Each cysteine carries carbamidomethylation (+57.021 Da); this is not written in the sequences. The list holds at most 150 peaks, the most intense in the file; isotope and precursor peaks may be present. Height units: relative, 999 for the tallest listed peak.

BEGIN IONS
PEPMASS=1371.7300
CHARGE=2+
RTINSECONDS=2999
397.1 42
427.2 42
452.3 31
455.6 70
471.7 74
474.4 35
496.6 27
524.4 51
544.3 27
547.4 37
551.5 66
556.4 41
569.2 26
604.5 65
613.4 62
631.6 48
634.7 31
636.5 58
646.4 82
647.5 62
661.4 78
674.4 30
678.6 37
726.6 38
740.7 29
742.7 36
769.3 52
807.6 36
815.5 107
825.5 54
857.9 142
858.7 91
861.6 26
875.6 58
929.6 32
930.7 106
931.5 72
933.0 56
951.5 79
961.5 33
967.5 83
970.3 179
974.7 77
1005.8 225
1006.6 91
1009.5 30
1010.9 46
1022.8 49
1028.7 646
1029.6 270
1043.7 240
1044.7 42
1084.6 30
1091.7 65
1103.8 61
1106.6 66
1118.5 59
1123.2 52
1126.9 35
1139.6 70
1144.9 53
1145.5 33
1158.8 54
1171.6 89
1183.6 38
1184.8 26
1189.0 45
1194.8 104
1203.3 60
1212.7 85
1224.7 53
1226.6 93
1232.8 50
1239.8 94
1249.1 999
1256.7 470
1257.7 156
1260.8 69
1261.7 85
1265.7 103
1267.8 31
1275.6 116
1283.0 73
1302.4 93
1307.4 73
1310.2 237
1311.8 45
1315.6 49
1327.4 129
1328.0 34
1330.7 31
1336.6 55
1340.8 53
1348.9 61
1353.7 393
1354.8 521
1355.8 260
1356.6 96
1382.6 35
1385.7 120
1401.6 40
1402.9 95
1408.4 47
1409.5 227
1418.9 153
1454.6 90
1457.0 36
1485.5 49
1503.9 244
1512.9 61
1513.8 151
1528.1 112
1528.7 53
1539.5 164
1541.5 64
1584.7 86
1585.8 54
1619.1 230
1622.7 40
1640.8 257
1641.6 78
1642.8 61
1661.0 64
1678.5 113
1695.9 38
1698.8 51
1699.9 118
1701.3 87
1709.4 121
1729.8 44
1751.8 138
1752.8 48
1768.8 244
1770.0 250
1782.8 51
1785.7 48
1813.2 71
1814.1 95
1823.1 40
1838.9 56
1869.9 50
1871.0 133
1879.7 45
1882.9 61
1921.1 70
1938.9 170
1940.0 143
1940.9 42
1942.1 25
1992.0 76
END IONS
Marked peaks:
y6+	674.4
y9+	930.7
y9+ isotope	931.5
y10+	1043.7
y10+ isotope	1044.7
b10-H2O+	1084.6
b11+ or y23-H2O++	1239.8
y23++	1249.1
b14+	1584.7
b14+ isotope	1585.8
y15+	1640.8
y15+ isotope	1641.6
b15+	1699.9
y16-NH3+	1751.8
y16-NH3+ isotope	1752.8
y16+	1768.8
y16+ isotope	1770.0
b17+	1869.9
y18+	1938.9
y18+ isotope	1940.0
y19-H2O+	1992.0
Proposed peptide: FVPYLIAGIQHGCQDIGAQSLSVLR 90%
Modifications: only the fixed ones; Elemental formula: C123H196N34O35S; Monoisotopic mass: 2741.4323 Da; Precursor mass error: +4.8 ppm; Intensity explained: 23%; Bond coverage: 9 of 24; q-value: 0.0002; Source protein: Inosine-5'-monophosphate dehydrogenase 1 (Impdh1, D3ZLZ7); Protein positions: 456-480; Measured neutral mass: 2741.445 Da

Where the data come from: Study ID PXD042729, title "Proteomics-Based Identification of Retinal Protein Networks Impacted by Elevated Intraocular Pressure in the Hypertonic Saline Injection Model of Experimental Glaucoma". The sample material stems from Rattus norvegicus. Sample conditions: strain: Brown Norway; material: retina. Proteins were proteolysed with trypsin. Note that the instrument was LTQ Orbitrap Velos. Fragment masses are of low resolution, good to about 0.5 m/z.